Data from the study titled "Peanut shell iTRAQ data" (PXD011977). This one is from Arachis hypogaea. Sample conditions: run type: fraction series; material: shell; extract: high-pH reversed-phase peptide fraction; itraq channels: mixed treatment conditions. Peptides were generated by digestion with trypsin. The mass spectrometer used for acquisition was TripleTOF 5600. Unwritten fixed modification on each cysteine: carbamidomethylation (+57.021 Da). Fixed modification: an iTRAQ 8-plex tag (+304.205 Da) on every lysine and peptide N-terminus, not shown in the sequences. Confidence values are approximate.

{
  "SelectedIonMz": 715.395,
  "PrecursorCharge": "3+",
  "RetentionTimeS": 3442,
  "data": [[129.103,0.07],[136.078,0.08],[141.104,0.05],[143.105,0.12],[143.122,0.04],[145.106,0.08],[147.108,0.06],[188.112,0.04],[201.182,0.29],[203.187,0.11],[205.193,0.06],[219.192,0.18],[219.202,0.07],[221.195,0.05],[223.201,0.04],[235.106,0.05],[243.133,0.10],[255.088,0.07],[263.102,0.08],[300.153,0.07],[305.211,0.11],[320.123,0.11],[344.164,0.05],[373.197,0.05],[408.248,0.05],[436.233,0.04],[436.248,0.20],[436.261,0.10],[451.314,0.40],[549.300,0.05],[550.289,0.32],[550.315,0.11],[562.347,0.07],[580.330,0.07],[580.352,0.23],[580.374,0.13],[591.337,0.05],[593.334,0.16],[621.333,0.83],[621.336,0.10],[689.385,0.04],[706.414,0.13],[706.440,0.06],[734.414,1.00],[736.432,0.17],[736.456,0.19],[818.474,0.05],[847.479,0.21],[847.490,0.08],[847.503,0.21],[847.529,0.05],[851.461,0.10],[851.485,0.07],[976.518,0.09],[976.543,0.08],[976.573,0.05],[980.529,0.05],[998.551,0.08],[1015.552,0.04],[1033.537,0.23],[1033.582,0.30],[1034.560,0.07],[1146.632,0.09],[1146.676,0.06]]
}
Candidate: MNALLEGLFDGVEK
Match confidence: 0.99
Other candidates: nothing close
Chemical formula: C82[13C]14H158N22[15N]2O28S
Monoisotopic mass: 2143.1809 Da
Cleavages seen: 12 of 13
Neutral mass: 2143.163 Da
Matched peaks: 734.41 is b4, 621.33 is b3, 451.31 is y1, 550.29 is b2, 1033.58 is b7, 580.35 is y2, 847.50 is b5, 436.25 is b1, 736.46 is y4, 593.33 is a3, 305.21 is intact tag, 320.12 is internal-FDG, 243.13 is internal-LE, 1146.63 is b8, 998.55 is y6, 263.10 is internal-FD, 976.54 is b6, 851.49 is y5, 300.15 is internal-LEG, 562.35 is y2-H2O, 235.11 is internal-FD-CO, 980.53 is y6-H2O, 1015.55 is b7-H2O